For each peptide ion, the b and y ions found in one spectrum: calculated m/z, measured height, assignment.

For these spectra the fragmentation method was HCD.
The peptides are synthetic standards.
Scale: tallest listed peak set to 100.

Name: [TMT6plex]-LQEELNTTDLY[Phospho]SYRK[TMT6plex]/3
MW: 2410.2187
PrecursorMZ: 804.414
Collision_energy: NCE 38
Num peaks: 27
266.692 5 y2^2
343.254 49 b1
348.224 5 y3^2
376.276 60 y1
391.740 10 y4^2
471.313 29 b2
513.255 5 y5^2
569.797 100 y6^2
600.355 31 b3
627.310 8 y7^2
677.834 6 y8^2
695.440 4 y3
728.358 10 y9^2
729.398 57 b4
782.472 8 y4
785.379 10 y10^2
841.921 12 y11^2
842.482 30 b5
906.443 4 y12^2
956.525 18 b6
1018.482 7 b14^2
1025.502 8 y5
1057.573 10 b7
1138.586 8 y6
1253.613 4 y7
1273.647 26 b9
1455.708 5 y9

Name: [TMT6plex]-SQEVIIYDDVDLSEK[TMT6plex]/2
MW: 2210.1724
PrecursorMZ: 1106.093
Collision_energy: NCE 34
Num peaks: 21
317.202 25 b1
376.276 62 y1
445.261 25 b2
505.318 25 y2
574.303 83 b3
592.350 42 y3
673.372 100 b4
705.434 71 y4
786.456 96 b5
820.461 21 y5
899.540 58 b6
919.530 29 y6
1034.557 25 y7
1062.603 12 b7
1149.584 17 y8
1177.630 17 b8
1292.657 12 b9
1312.647 25 y9
1425.731 17 y10
1506.753 8 b11
1538.815 8 y11

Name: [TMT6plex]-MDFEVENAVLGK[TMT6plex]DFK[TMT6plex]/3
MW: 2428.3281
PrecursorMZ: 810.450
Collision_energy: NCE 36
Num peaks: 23
376.276 100 y1
476.238 33 b2
498.318 7 y4^2
523.344 98 y2
526.829 22 y5^2
583.371 32 y6^2
623.306 22 b3
632.905 16 y7^2
638.371 30 y3
668.424 17 y8^2
725.445 15 y9^2
752.349 74 b4
789.966 15 y10^2
839.501 24 y11^2
851.417 39 b5
904.022 9 y12^2
954.003 30 b13^2
977.556 11 y13^2
980.460 33 b6
1052.651 27 y5
1094.503 9 b7
1165.540 16 b8
1165.734 17 y6

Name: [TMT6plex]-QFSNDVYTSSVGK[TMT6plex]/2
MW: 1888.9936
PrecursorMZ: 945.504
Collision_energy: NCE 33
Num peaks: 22
358.229 70 b1
376.276 25 y1
433.297 70 y2
505.297 34 b2
532.366 20 y3
592.329 19 b3
619.398 24 y4
706.430 31 y5
807.477 42 y6
821.399 100 b5
920.468 39 b6
970.541 44 y7
1069.609 38 y8
1083.531 24 b7
1184.578 18 b8
1271.611 7 b9
1298.679 7 y10
1358.643 5 b10
1385.711 11 y11
1457.711 5 b11
1514.732 3 b12
1532.779 16 y12

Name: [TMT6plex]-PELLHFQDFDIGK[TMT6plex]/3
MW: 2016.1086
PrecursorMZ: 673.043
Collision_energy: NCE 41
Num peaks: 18
376.276 20 y1
410.250 46 b5^2
433.297 76 y2
456.266 58 b2
483.784 6 b6^2
546.381 38 y3
547.813 4 b7^2
569.350 84 b3
605.327 8 b8^2
661.408 16 y4
682.434 100 b4
736.375 2 b10^2
808.477 10 y5
819.493 11 b5
923.504 9 y6
966.561 1 b6
1051.562 3 y7
1198.631 2 y8

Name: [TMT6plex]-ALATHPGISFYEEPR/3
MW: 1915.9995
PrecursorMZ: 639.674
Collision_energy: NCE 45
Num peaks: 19
175.119 42 y1
272.172 88 y2
301.207 56 b1
362.221 9 b5^2
401.214 7 y3
410.748 1 b6^2
414.291 74 b2
439.258 6 b7^2
485.328 100 b3
495.800 1 b8^2
539.316 1 b9^2
586.376 70 b4
693.320 9 y5
723.435 10 b5
840.389 7 y6
927.421 17 y7
1040.505 4 y8
1097.526 10 y9
1194.579 7 y10

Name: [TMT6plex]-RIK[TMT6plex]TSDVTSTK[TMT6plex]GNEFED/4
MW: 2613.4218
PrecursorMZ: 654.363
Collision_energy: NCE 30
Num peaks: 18
134.045 10 y1
263.087 8 y2
387.245 18 b6^3
410.156 7 y3
420.268 2 b7^3
453.950 7 b8^3
482.961 5 b9^3
516.643 4 b10^3
580.364 10 b6^2
629.898 3 b7^2
635.729 34 b11^3
680.422 4 b8^2
692.751 27 b13^3
723.938 3 b9^2
735.765 100 b14^3
774.461 1 b10^2
784.788 47 b15^3
827.802 11 b16^3

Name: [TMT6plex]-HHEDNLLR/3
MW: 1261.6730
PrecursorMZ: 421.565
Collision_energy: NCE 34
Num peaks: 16
175.119 36 y1
184.118 3 b1^2
252.648 32 b2^2
288.203 10 y2
317.169 25 b3^2
367.229 100 b1
374.682 25 b4^2
401.287 7 y3
431.704 24 b5^2
448.733 20 y7^2
488.246 7 b6^2
504.288 16 b2
515.330 32 y4
630.357 40 y5
759.400 42 y6
896.458 4 y7

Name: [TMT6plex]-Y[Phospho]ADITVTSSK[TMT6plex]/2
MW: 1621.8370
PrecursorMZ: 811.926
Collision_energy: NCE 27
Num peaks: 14
376.276 31 y1
463.308 23 y2
473.200 22 b1
544.237 11 b2
550.340 23 y3
651.387 53 y4
659.264 100 b3
750.456 20 y5
851.504 46 y6
964.588 77 y7
972.464 17 b6
1073.512 6 b7
1079.615 9 y8
1150.652 19 y9